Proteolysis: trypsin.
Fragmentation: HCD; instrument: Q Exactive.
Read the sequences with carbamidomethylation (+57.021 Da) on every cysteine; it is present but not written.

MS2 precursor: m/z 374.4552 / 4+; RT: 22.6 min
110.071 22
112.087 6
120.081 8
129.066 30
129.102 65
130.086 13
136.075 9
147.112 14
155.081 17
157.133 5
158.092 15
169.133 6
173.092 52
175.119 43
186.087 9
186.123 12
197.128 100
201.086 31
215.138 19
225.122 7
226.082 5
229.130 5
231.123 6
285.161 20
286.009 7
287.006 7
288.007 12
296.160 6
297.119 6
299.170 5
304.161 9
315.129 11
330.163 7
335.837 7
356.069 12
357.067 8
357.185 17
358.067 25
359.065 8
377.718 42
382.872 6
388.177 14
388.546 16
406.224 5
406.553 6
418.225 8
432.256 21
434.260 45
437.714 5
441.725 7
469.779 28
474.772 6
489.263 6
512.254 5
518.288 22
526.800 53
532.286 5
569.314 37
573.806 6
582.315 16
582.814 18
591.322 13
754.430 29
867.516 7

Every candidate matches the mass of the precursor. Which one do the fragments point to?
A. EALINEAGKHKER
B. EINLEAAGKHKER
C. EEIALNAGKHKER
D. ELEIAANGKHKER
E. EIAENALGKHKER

(E)
How many b and y ions does each candidate match? 10 for A, 9 for B, 9 for C, 9 for D and 13 for E.

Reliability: 99%
Fragment matches: 110.071 (imm. H) | 112.087 (imm. R-NH3) | 158.092 (y1-NH3) | 173.092 (internal-AE-CO) | 175.119 (y1) | 186.087 (internal-NA) | 186.123 (internal-GK) | 201.086 (internal-AE) | 215.138 (a2) | 225.122 (b2-H2O) | 285.161 (y4^2) | 296.160 (b3-H2O) | 297.119 (internal-AEN-H2O) | 299.170 (internal-NAL) | 304.161 (y2) | 315.129 (internal-AEN) | 377.718 (y6^2) | 418.225 (y11^3) | 432.256 (y3) | 434.260 (y7^2) | 469.779 (y8^2) | 518.288 (y9-NH3^2) | 526.800 (y9^2) | 569.314 (y4) | 582.315 (y10-H2O^2) | 582.814 (y10-NH3^2) | 591.322 (y10^2) | 754.430 (y6) | 867.516 (y7)